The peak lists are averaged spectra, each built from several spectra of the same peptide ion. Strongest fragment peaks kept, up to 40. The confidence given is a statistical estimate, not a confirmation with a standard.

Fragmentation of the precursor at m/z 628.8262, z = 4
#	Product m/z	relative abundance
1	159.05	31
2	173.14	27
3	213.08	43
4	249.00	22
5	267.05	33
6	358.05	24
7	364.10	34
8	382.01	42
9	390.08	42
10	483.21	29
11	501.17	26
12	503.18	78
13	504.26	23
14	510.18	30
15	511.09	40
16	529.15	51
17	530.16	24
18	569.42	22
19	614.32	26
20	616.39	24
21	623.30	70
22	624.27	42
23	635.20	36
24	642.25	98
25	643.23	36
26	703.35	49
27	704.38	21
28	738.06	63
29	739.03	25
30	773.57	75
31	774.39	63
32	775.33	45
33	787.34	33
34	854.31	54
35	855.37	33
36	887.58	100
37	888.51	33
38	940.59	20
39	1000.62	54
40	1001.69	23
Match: EHDFLPDLASYSHLLASLLNTR
Chance of being right: 99%
Modifications: none
Monoisotopic mass: 2511.2758 Da
Residues whose order the peaks leave open: E1-H2, P6-D7, S10-S12, N20-R22
Marked peaks: 390.08 y3; 503.18 y4; 616.39 y5; 703.35 y6; 774.39 y7; 1000.62 y9; 569.42 y10++; 738.06 y13++; 773.57 y14++; 267.05 b2; 382.01 b3; 529.15 b4; 642.25 b5; 854.31 b7; 249.00 b2-H2O; 364.10 b3-H2O; 511.09 b4-H2O; 501.17 a4; 614.32 a5; 887.58 y16++ or y8; 504.26 y4 isotope; 530.16 b4 isotope; 643.23 b5 isotope; 704.38 y6 isotope; 855.37 b7 isotope; 1001.69 y9 isotope

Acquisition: Sample: Zea mays. Fragmentation: HCD. Low-resolution MS/MS; allow 0.5 m/z on fragment masses.